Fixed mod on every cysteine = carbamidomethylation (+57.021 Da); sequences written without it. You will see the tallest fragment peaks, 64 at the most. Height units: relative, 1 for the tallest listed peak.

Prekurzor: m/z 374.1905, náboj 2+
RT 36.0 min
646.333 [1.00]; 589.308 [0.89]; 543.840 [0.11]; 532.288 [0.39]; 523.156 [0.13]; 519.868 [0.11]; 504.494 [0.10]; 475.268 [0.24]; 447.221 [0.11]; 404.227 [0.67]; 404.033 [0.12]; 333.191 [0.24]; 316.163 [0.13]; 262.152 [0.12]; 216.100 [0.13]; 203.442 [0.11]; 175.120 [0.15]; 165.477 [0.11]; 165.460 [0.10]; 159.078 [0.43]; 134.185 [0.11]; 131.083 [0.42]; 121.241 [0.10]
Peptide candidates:
#1 GTGGTAQR (probable, 95%)
Calculated mass: 746.3671 Da | Error: -0.9 ppm | Intensity explained: 44% | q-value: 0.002 | Neutral mass: 746.366 Da
Peak labels: 175.120 [y1 +R]; 475.268 [y4 +TAQ]; 532.288 [y5 +G]; 589.308 [y6 +G]; 159.078 [b2 +GT]; 216.100 [b3 +G]; 131.083 [a2]

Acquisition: Protease used: trypsin. Which instrument and fragmentation? Orbitrap Exploris 480 and HCD.